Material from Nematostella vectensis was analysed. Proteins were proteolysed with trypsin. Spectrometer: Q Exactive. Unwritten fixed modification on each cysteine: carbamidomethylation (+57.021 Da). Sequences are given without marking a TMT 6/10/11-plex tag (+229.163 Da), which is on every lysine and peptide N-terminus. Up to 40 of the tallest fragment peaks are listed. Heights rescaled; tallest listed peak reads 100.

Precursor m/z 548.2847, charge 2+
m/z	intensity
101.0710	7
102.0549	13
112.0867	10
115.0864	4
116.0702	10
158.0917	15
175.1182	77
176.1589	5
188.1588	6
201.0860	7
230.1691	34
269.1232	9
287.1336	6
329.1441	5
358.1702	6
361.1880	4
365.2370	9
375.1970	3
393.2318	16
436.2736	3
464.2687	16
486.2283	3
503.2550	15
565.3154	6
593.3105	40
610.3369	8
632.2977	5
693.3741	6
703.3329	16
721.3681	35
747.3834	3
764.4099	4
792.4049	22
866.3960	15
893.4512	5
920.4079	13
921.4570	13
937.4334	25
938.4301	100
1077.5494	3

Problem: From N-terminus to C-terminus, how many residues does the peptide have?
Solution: 7 residues in total.

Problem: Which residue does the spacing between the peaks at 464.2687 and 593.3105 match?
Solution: Peak-to-peak difference 129.0418; matches glutamate (E), residue mass 129.0426.

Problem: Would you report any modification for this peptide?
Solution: No modification to report.

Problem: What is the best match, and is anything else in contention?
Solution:
1. YAEQAER	99%

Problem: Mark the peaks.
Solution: y1 +R 175.1182 | y3 +AE 375.1970 | y4 +Q 503.2550 | y5 +E 632.2977 | y6 +A 703.3329 | b1 +Y 393.2318 | b2 +A 464.2687 | b3 +E 593.3105 | b4 +Q 721.3681 | b5 +A 792.4049 | y1-NH3 158.0917 | y2-NH3 287.1336 | y3-NH3 358.1702 | y4-NH3 486.2283 | a1 365.2370 | a2 436.2736 | a3 565.3154 | a4 693.3741 | a5 764.4099 | internal AE 201.0860 | internal AEQ 329.1441 | imm. Q 101.0710 | imm. E 102.0549 | imm. R-NH3 112.0867 | cleaved tag 230.1691

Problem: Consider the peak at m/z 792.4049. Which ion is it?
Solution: The m/z 792.4049 peak is b5, meaning the first 5 residues (YAEQA), charge 1+.

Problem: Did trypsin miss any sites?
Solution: No, none.